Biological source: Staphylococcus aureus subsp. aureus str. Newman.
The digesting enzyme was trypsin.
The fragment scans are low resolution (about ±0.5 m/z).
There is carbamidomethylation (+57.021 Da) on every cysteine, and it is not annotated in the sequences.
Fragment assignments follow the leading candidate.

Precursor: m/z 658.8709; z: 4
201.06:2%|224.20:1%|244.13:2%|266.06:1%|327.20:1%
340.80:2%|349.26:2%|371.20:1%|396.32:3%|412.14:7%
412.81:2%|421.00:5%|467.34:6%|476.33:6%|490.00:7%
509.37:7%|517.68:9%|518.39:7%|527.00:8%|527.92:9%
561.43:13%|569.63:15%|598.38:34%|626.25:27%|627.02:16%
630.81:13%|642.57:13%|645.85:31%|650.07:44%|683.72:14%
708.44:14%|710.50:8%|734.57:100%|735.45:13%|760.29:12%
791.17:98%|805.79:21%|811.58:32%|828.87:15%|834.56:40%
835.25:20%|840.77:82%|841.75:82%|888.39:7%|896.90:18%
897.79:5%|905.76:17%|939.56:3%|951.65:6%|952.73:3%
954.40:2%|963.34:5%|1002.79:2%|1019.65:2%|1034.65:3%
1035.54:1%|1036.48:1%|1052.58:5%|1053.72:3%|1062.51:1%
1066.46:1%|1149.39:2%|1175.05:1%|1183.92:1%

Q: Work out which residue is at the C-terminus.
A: Residue: lysine (K).

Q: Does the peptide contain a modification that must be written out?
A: Yes. On the peptide: a heavy SILAC label on K3, a heavy SILAC label on K15 and a heavy SILAC label on K22.

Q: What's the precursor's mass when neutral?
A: 2631.454 Da, found by subtracting 1.00728 from the m/z and multiplying the difference by 4.

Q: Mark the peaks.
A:
| m/z | ion |
|---|---|
| 396.32 | y3 |
| 509.37 | y4 |
| 626.25 | y10²⁺ |
| 683.72 | y11²⁺ |
| 734.57 | y12²⁺ |
| 791.17 | y13²⁺ |
| 527.92 | y13³⁺ |
| 561.43 | y14³⁺ |
| 905.76 | y15²⁺ |
| 963.34 | y16²⁺ |
| 642.57 | y16³⁺ |
| 1019.65 | y17²⁺ |
| 811.58 | y20³⁺ |
| 840.77 | y21³⁺ |
| 708.44 | b6 |
| 412.14 | b7²⁺ |
| 951.65 | b8 |
| 476.33 | b8²⁺ |
| 1052.58 | b9 |
| 527.00 | b9²⁺ |
| 760.29 | y19-H2O³⁺ |
| 1034.65 | b9-H2O |
| 896.90 | y15-H2O²⁺ or y15-NH3²⁺ |
| 952.73 | b8 13C |
| 1035.54 | b9-H2O 13C |
| 1053.72 | b9 13C |

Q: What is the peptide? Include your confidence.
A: ISK[Label:13C(6)15N(2)]EELDQTLTDLHK[Label:13C(6)15N(2)]ENLLLQK[Label:13C(6)15N(2)]
ID confidence: 0.99
Lower-ranked matches: none